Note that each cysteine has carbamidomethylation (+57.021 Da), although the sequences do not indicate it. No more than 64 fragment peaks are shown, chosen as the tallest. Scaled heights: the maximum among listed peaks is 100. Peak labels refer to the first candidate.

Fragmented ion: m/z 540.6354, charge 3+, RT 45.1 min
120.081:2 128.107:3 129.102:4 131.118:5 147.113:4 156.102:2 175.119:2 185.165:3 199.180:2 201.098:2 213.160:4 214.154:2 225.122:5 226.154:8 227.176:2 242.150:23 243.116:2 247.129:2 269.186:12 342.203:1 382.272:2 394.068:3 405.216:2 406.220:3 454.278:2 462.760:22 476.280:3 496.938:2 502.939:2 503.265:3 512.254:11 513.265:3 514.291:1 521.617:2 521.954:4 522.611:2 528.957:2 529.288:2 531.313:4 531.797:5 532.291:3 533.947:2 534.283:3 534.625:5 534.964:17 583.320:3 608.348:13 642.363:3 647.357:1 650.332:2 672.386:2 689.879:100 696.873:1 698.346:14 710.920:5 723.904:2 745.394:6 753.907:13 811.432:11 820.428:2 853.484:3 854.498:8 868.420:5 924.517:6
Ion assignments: 147.113 y_1+; 647.357 y_5+; 608.348 y_10++; 689.879 y_11++; 753.907 y_12++; 502.939 y_12+++; 242.150 b_2+; 405.216 b_3+; 129.102 y_1-H2O+; 745.394 y_12-NH3++; 225.122 b_2-NH3+; 214.154 a_2+; 534.964 p-NH3+++; 199.180 int. LL-CO; 227.176 int. LL
Likeliest peptide: LQYGERLLQMLQK
Reliability: probable
Next best: nothing close
PTMs: none | Formula: C72H122N20O20S | Explained intensity: 49% | Backbone bonds with an ion: 5 of 12 | Neutral mass: 1618.884 Da | Residues the ladder does not order: G4-L8, Q9-Q12

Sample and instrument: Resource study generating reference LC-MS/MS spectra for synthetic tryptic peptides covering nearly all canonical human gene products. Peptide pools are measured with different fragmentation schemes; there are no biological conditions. Recorded for this sample: run type: standard. Frag. method: HCD. Material: synthetic peptides.